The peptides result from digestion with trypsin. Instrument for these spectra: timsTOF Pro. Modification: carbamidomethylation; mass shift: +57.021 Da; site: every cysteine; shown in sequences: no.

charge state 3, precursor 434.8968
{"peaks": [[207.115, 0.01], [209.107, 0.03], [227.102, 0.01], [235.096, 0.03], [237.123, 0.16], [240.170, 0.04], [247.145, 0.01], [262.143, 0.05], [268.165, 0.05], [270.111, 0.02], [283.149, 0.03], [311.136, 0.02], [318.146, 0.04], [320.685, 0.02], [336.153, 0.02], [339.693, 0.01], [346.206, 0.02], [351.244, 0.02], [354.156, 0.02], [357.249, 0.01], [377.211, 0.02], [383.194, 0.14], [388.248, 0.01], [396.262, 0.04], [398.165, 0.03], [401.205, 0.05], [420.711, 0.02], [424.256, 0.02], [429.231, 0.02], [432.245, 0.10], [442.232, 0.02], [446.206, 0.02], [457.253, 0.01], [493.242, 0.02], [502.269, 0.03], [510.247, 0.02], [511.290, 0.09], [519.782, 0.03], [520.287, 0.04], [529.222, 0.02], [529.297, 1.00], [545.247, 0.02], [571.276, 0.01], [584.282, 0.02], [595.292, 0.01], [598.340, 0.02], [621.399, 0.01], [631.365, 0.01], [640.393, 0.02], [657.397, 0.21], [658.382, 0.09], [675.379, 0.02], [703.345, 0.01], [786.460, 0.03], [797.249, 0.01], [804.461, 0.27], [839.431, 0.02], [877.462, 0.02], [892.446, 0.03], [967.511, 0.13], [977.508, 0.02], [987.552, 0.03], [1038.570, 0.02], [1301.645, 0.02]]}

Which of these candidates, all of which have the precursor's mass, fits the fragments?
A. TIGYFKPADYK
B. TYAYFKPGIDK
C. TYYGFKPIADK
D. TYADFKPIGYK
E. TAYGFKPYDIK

The answer is B. Matched ions (b and y): 0 for A, 9 for B, 3 for C, 4 for D and 3 for E.

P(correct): 99%
Fragment matches:
ion	m/z
y2+	262.143
y4+	432.245
y5+	529.297
y6+	657.397
y7+	804.461
y8+	967.511
y9+	1038.570
y9++	519.782
b3+	336.153
y5-H2O+	511.290
y6-NH3++	320.685
y7-H2O+	786.460
b3-H2O+	318.146
a2+	237.123
internal PGI	268.165
internal YF	311.136
internal PGID	383.194
internal KPGI	396.262
y9++ M+1	520.287